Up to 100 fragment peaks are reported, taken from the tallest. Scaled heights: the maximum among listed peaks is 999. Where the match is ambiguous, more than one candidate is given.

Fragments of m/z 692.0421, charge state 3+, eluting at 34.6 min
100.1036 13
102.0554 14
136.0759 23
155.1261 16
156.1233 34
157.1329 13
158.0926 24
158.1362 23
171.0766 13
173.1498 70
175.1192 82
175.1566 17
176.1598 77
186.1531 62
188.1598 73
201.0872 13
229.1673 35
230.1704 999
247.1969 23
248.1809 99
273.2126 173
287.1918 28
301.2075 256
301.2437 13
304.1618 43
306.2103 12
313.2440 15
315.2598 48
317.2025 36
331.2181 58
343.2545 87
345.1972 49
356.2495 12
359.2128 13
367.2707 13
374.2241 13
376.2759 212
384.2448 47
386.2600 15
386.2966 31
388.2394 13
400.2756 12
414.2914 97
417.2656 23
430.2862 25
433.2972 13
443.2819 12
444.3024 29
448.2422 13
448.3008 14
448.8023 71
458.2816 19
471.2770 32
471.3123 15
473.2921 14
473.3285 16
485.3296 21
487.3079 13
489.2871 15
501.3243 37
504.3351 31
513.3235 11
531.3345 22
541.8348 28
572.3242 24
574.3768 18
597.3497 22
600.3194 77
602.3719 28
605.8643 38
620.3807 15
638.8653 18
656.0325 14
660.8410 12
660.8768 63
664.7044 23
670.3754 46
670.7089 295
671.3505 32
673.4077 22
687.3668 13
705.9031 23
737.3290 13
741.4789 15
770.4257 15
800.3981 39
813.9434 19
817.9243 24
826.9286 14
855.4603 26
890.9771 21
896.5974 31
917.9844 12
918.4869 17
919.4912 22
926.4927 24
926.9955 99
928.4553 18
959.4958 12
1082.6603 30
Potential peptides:
#1 [+229.1629]-AM[+15.9949]SEAEQGEYK[+229.1629]K[+229.1629], almost certain, 99%
Mods: a TMT 6/10/11-plex tag on the N-terminus, oxidation on M2, a TMT 6/10/11-plex tag on K11 and a TMT 6/10/11-plex tag on K12; Theoretical neutral mass: 2073.1021 Da; Precursor mass error: +1.1 ppm; Share of listed intensity explained: 53%; Cleavages seen: 10 of 11; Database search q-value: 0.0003; Source protein: HMG box domain-containing protein (EMIHUDRAFT_208774, R1DZR0); Location: 57-68; Organism: Emiliania huxleyi; Order not fixed by the main ion series: A5-E6
Fragment assignments:
ion	m/z
immonium E	102.0554
immonium Y	136.0759
intact tag	230.1704
a1	273.2126
b1	301.2075
y2++	367.2707
y1	376.2759
b2-CH4SO	384.2448
b2	448.2422
y3++	448.8023
b3-CH4SO	471.2770
y4++	513.3235
y5++	541.8348
y6-NH3++	597.3497
b4-CH4SO	600.3194
y6++	605.8643
precursor-CH4SO+++	670.7089
y8++	705.9031
y9++	770.4257
b6-CH4SO	800.3981
y10++	813.9434
y3	896.5974
b7-CH4SO	928.4553
y5	1082.6603

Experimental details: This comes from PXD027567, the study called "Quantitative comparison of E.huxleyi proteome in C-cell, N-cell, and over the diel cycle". Derived from Emiliania huxleyi. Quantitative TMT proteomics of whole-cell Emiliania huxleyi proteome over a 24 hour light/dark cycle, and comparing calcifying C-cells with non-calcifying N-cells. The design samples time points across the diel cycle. Cells sonicated in SDS buffer, FASP/on-filter tryptic digest, TMT labelling, C18 desalting; nanoLC (EASY-nLC 1000, C18, 4 h gradient) on Q Exactive HF. For digestion, trypsin was used. The peptide ions were fragmented by HCD; the mass spectrometer was Q Exactive HF.